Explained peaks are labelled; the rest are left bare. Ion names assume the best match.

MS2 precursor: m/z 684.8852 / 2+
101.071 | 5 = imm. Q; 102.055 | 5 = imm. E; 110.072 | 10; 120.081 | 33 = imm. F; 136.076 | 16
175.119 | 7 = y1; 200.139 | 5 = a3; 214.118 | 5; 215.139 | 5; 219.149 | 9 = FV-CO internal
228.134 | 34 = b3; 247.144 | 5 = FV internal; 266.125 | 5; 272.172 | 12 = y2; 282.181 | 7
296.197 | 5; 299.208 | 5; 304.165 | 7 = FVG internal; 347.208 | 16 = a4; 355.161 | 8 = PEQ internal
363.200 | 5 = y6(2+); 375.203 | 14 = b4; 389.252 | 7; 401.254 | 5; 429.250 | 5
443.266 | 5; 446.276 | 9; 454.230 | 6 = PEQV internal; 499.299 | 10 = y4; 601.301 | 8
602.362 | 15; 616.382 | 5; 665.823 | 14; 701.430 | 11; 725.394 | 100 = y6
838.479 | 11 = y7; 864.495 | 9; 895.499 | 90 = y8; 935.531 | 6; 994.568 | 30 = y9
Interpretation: GGLFVGLPEQVPR
Reliability: confident, 99%
Elemental formula: C63H101N17O17; Monoisotopic mass: 1367.7561 Da; Error: -0.2 ppm; Share of listed intensity explained: 72%; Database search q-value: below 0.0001; Protein: AB hydrolase-1 domain-containing protein (ephx2, A0A8C4DTQ7); Location: 429-441; Protein's organism: Dicentrarchus labrax; Observed mass: 1367.756 Da

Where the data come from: Taxonomy: Dicentrarchus labrax. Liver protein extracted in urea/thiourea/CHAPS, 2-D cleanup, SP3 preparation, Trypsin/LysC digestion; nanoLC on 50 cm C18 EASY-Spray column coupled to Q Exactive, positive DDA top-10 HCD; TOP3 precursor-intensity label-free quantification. The digest was prepared with trypsin. The measurements were made on Q Exactive.